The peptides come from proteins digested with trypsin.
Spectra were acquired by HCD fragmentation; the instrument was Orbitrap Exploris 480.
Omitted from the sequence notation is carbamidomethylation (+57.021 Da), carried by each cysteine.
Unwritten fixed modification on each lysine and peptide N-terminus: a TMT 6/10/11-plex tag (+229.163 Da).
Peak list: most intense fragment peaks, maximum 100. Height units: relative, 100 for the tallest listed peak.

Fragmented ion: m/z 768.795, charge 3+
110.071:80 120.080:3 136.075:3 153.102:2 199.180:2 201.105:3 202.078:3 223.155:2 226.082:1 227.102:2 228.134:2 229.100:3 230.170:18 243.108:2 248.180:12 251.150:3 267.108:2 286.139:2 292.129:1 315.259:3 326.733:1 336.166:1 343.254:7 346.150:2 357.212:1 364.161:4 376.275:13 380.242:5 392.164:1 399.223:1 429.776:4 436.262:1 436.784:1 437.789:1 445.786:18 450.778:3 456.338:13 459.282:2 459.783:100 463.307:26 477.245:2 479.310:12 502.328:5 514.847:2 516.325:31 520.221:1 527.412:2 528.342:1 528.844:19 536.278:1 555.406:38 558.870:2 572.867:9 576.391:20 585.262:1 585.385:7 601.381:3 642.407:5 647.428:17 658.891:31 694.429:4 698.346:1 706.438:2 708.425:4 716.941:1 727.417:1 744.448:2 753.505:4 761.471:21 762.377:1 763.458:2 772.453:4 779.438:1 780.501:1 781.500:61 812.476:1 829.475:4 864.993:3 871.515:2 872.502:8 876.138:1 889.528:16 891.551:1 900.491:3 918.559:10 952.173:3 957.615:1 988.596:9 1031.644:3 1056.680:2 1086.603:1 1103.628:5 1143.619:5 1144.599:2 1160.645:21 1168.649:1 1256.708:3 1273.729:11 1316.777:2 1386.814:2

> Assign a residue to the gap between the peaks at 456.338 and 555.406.
For a gap of 99.068, the match is valine (V), with residue mass 99.068.

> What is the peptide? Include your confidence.
IIVPEHLIGDVQNALSK, very strong, 99%

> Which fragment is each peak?
  459.783 b6^2
  110.071 imm H
  781.500 b5
  555.406 b3
  658.891 b10^2
  516.325 b7^2
  463.307 y2
  761.471 y5
  1160.645 y9
  576.391 y3
  230.170 tag ion
  647.428 y4
  889.528 y6
  376.275 y1
  456.338 b2
  1273.729 y10
  918.559 b6
  988.596 y7
  572.867 b8^2
  872.502 y6-NH3
  343.254 b1
  1143.619 y9-NH3
  1103.628 y8
  364.161 internal PEH
  753.505 a5
  772.453 b12^2
  708.425 b11^2
  829.475 b13^2
  864.993 b14^2
  315.259 a1
  601.381 b9^2
  1031.644 b7
  251.150 internal HL
  1256.708 y10-NH3
  450.778 b6-H2O^2
  477.245 internal PEHL
  228.134 internal VQ
  871.515 y6-H2O
  227.102 internal PE
  1386.814 y11
  286.139 internal IGD
  527.412 a3
  744.448 y5-NH3
  267.108 internal EH
  223.155 y2-H2O^2
  243.108 internal QN
  346.150 internal PEH-H2O
  1316.777 b10
  436.262 y6-H2O^2
  1086.603 y8-NH3
  399.223 internal LIGD

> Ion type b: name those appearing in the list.
b1, b2, b3, b5, b6, b7, b8, b9, b10, b11, b12, b13 and b14.

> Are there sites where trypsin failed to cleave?
Count: 0.

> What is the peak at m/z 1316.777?
The peak at m/z 1316.777 comes from b10, that is, the first 10 residues (IIVPEHLIGD), charge 1+.